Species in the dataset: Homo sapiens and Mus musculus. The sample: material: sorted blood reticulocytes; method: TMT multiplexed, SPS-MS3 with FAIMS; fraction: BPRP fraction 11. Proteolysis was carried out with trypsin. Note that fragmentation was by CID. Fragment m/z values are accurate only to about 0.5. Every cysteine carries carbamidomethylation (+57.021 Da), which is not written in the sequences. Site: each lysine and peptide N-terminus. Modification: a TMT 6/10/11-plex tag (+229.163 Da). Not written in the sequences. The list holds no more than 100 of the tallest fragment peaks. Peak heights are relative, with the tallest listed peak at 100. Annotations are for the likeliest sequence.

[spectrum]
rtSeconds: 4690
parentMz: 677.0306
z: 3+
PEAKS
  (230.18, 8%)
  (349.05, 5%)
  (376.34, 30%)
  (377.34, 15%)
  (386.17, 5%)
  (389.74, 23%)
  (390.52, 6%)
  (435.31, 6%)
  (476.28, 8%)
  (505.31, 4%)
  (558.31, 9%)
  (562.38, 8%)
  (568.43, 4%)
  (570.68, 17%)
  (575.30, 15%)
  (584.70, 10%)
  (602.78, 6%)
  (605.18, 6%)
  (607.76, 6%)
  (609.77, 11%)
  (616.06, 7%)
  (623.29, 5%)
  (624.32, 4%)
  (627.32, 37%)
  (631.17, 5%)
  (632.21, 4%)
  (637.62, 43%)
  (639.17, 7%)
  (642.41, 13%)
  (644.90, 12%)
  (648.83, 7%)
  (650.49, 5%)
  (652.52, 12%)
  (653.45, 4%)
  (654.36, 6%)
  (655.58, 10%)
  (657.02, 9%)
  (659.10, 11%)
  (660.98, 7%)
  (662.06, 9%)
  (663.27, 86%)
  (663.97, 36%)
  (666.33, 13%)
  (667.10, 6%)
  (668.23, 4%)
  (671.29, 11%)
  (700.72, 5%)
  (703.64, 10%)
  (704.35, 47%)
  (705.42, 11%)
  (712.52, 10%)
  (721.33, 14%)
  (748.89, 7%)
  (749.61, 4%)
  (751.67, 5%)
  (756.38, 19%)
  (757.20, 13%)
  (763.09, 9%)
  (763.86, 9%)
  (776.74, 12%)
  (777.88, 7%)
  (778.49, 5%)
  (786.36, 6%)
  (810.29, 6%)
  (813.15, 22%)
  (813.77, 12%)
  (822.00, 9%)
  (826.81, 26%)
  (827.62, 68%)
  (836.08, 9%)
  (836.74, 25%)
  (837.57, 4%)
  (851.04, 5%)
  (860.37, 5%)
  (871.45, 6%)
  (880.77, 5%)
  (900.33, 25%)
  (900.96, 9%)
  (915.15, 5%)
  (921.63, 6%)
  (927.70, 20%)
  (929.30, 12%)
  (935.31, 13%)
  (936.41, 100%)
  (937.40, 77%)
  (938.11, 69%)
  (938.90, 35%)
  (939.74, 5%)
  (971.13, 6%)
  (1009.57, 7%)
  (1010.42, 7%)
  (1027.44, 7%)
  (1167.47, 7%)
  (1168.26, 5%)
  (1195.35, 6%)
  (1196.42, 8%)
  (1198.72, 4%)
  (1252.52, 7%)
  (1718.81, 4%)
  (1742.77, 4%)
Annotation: 376.34 (y1); 642.41 (y3); 756.38 (y5); 1167.47 (y8); 584.70 (y8^2); 663.27 (y10^2); 721.33 (y11^2); 826.81 (y13^2); 476.28 (b2); 704.35 (b4); 1009.57 (b7); 637.62 (b9^2); 666.33 (b10^2); 763.09 (b12^2); 827.62 (b13^2); 575.30 (y8-H2O^2); 657.02 (b10-H2O^2); 671.29 (precursor-H2O^3); 705.42 (b4 isotope)
Suggested sequence: FVLDSAFLEGGHEK with a sodium ion in place of a proton (+21.982 Da); the site is not settled
How sure: 90%
Close rivals: -